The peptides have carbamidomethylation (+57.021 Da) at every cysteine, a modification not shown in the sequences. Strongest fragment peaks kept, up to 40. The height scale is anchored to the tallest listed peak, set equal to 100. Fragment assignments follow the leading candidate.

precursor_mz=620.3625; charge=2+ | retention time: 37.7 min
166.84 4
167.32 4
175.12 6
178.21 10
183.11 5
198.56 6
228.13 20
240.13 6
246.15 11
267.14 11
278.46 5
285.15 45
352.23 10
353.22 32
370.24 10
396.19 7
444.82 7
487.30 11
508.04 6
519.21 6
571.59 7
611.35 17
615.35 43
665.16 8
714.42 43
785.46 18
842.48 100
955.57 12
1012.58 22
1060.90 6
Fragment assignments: 175.12 is y1 +R | 246.15 is y2 +A | 487.30 is y4 +QI | 615.35 is y5 +Q | 714.42 is y6 +V | 785.46 is y7 +A | 842.48 is y8 +G | 955.57 is y9 +L | 1012.58 is y10 +G | 228.13 is b2 +LN | 285.15 is b3 +G | 267.14 is b3-H2O | 611.35 is prec-H2O++
Assignment: LNGLGAVQQIAR - very strong
Explained intensity: 72%
Taxon: Mycolicibacterium smegmatis
Observed mass: 1238.710 Da
Stretches of unproven order: L1-N2, Q9-I10

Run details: Source organism: Mycolicibacterium smegmatis. Experimental condition: material: cells; genotype: wild type (untagged); time: exponential phase (6 h); medium: Middlebrook 7H9 with 0.2% glycerol and 0.05% Tween 80; extract: anti-FLAG immunoprecipitation eluate. Peptides were generated by digestion with trypsin. Spectra were acquired by HCD fragmentation; the instrument was Orbitrap Fusion Lumos.